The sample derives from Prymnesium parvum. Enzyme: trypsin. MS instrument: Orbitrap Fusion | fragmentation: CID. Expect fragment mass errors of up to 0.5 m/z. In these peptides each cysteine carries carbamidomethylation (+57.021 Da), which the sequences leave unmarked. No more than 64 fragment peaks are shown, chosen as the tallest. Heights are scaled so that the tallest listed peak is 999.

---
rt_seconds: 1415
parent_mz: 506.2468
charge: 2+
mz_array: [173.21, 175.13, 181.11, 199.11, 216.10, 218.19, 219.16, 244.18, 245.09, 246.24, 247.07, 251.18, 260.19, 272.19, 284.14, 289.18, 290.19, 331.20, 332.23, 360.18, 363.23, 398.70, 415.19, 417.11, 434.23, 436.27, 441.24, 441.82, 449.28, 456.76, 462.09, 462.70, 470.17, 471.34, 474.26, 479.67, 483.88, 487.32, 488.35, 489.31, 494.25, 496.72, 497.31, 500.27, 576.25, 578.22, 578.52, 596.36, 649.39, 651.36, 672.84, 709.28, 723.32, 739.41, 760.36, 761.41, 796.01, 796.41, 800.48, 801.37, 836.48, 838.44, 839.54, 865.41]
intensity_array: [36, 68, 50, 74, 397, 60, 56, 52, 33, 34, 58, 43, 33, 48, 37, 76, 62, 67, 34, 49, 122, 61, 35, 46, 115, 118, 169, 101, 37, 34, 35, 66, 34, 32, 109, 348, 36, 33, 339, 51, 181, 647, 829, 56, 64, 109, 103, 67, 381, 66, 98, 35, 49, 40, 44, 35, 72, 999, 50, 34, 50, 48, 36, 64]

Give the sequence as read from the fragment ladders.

Precursor m/z 506.2468, charge 2+, neutral mass 1010.479 Da.

Start at 19.018 (water plus a proton) and follow the y series from the C-terminus:
y2 218.19: +199.17 = possibly A + K/Q
y3 289.18: +70.99 = A
y4 436.27: +147.09 = F
y6 578.22: +141.95 = tentatively A + A
y7 649.39: +71.17 = A
y8 796.41: +147.02 = tentatively F, or M(+15.99)
What remains between the final y ion and the whole peptide (MH+)? 215.08 = possibly K/Q + S, or N + T

Reading from the N-terminal end, the b series starts at a proton (1.007):
b2 216.10: +215.09 = possibly K/Q + S, or N + T
b3 363.23: +147.13 = tentatively F, or M(+15.99)
b4 434.23: +71.00 = A
b6 576.25: +142.02 = tentatively A + A
b7 723.32: +147.07 = F
b9 865.41: +142.09 = tentatively A + A
Between the last b ion and the whole peptide (MH+ - H2O): 128.07 = K/Q

Between the cleavages of b 865.41 and y 218.19, by the precursor mass: 71.11 = A

Putting the steps together: [215.09 Da][147.13 Da]A[142.02 Da]FAA(K/Q). This is not a full sequence.

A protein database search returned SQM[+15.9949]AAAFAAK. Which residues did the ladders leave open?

SQ accounts for the 215.09 gap (calc. 215.091).
M[+15.9949] accounts for the 147.13 gap (calc. 147.035).
AA accounts for the 142.02 gap (calc. 142.074).
Calculated mass 1010.486 Da; observed 1010.479 Da.

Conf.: high, 99%
Assignments: 796.41 y8, 497.31 prec-H2O²⁺, 216.10 b2, 649.39 y7, 363.23 b3, 436.27 y4, 434.23 b4, 578.22 y6, 289.18 y3, 199.11 b2-NH3, 576.25 b6, 865.41 b9, 218.19 y2, 723.32 b7, 272.19 y3-NH3, 417.11 b4-NH3